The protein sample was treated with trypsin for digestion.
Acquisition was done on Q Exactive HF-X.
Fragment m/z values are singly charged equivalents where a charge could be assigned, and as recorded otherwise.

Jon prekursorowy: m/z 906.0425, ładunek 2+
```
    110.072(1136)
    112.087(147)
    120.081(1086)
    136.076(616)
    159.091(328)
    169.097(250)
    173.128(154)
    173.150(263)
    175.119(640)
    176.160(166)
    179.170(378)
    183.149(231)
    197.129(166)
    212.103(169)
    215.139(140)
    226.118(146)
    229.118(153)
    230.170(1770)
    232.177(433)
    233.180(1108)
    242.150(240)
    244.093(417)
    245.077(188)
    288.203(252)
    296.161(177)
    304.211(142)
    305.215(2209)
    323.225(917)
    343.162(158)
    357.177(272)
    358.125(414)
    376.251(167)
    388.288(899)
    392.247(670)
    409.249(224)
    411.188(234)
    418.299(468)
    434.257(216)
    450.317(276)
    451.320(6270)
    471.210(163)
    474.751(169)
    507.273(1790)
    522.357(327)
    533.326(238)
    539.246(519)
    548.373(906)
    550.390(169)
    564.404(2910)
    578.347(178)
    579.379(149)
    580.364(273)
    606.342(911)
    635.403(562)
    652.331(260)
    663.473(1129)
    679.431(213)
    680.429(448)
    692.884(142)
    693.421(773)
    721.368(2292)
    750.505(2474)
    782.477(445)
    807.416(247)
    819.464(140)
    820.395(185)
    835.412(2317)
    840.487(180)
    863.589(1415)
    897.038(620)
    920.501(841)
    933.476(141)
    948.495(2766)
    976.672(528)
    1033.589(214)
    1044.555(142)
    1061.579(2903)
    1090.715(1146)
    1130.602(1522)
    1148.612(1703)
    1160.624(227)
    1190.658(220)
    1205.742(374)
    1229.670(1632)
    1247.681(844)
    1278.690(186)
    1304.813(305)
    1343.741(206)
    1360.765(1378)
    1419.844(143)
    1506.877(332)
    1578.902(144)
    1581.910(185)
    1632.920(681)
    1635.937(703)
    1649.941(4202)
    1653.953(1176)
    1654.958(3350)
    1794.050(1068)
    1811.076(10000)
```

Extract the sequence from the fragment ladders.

The precursor's neutral mass is 1810.070 Da, given m/z 906.0425 and charge 2+.

y ions in order from the C-terminus, measured from water plus a proton (19.018):
y1 451.320: +432.302 = K(+304.21)
y2 564.404: +113.084 = L/I
y3 663.473: +99.069 = V
y4 750.505: +87.032 = S
y5 863.589: +113.084 = L/I
y6 976.672: +113.083 = L/I
y7 1090.715: +114.043 = N
y8 1205.742: +115.027 = D
y9 1304.813: +99.071 = V
y10 1419.844: +115.031 = D
Delta mass, final y ion to intact peptide (MH+): 391.23 = S with the terminal +304.21

b-ion ladder, read starting at the N-terminus, from a single proton (1.007):
b1 392.247: +391.240 = S with the terminal +304.21
b2 507.273: +115.026 = D
b3 606.342: +99.069 = V
b4 721.368: +115.026 = D
b5 835.412: +114.044 = N
b6 948.495: +113.083 = L/I
b7 1061.579: +113.084 = L/I
b8 1148.612: +87.033 = S
b9 1247.681: +99.069 = V
b10 1360.765: +113.084 = L/I
Last b -> MH+ - H2O (whole peptide): 432.30 = K(+304.21)

The peptide matched here is [+304.2071]-SDVDNLLSVLK[+304.2071]; its mass is calculated as 1810.070 Da. Caveat: nothing in these steps tells L from I.

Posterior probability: 99%
What each peak is:
m/z 1811.08: p
m/z 451.32: y1
m/z 564.40: y2
m/z 1061.58: b7
m/z 948.50: b6
m/z 750.51: y4
m/z 835.41: b5
m/z 721.37: b4
m/z 305.22: intact tag
m/z 507.27: b2
m/z 1148.61: b8
m/z 1229.67: b9-H2O
m/z 1130.60: b8-H2O
m/z 863.59: y5
m/z 1360.77: b10
m/z 1090.72: y7
m/z 663.47: y3
m/z 606.34: b3
m/z 1247.68: b9
m/z 920.50: a6
m/z 392.25: b1
m/z 897.04: p-H2O^2
m/z 976.67: y6
m/z 1205.74: y8
m/z 1304.81: y9
m/z 807.42: a5
m/z 1033.59: a7
m/z 1343.74: b10-NH3
m/z 578.35: a3
m/z 343.16: internal-DNL
m/z 1419.84: y10
m/z 1044.56: b7-NH3